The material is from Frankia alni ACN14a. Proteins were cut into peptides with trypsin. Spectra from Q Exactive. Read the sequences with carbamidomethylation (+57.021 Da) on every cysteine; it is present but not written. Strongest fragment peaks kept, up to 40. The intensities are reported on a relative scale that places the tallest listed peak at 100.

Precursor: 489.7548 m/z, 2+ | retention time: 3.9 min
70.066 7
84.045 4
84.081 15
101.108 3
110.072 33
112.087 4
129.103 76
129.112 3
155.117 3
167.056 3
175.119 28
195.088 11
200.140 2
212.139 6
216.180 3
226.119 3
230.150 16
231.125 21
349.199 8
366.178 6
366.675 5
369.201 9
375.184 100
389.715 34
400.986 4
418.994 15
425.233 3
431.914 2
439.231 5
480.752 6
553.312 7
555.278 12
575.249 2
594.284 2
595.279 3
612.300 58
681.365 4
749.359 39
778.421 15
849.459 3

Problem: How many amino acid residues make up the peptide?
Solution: It has 8 residues.

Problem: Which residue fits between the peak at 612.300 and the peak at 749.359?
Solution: That is a gap of 137.059, so it matches histidine (H) (residue mass 137.059).

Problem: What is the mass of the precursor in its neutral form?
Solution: Mass (neutral) 977.495 Da, computed as (m/z − 1.00728) × 2.

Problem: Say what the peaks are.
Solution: 175.119 [y1] | 369.201 [y3] | 555.278 [y4] | 612.300 [y5] | 749.359 [y6] | 375.184 [y6^2] | 439.231 [y7^2] | 230.150 [b2] | 595.279 [y5-NH3] | 212.139 [b2-H2O] | 349.199 [b3-H2O] | 480.752 [precursor-H2O^2] | 195.088 [internal HG] | 84.081 [K-NH3 immonium] | 101.108 [K immonium] | 110.072 [H immonium] | 112.087 [R-NH3 immonium] | 129.112 [R immonium]

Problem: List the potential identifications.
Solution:
#1 TKHGWGHR, confident

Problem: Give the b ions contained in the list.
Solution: b2.